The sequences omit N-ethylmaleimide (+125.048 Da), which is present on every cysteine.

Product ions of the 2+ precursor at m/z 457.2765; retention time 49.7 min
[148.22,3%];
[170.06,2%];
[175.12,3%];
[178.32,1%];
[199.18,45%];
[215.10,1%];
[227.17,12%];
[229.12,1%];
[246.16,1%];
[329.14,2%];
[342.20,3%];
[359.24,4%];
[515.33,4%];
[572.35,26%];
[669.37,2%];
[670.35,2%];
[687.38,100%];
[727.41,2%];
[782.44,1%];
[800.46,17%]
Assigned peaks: 687.38 = y7 | 199.18 = a2 | 572.35 = y6 | 800.46 = y8 | 227.17 = b2 | 359.24 = y3 | 515.33 = y5 | 175.12 = y1 | 342.20 = b3 | 669.37 = y7-H2O | 329.14 = int(DGGV) | 670.35 = y7-NH3 | 229.12 = int(LD) | 782.44 = y8-H2O | 246.16 = y2
First choice: LLDGGVLAR (confident)
Modifications: none
Calculated monoisotopic mass: 912.5393 Da
Precursor error: -0.9 ppm
Matched intensity: 96%
Backbone bonds with an ion: 7 of 8
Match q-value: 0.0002
Residues whose order the peaks leave open: G5-V6

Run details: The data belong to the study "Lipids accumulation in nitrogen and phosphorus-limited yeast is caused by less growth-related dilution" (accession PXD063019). The study covers Yarrowia lipolytica and Rhodotorula toruloides. Conditions of this sample: strain: IFO0880; material: cells; method: label-free data-dependent acquisition, Orbitrap Fusion Lumos. For digestion, trypsin was used. The method of fragmentation was HCD.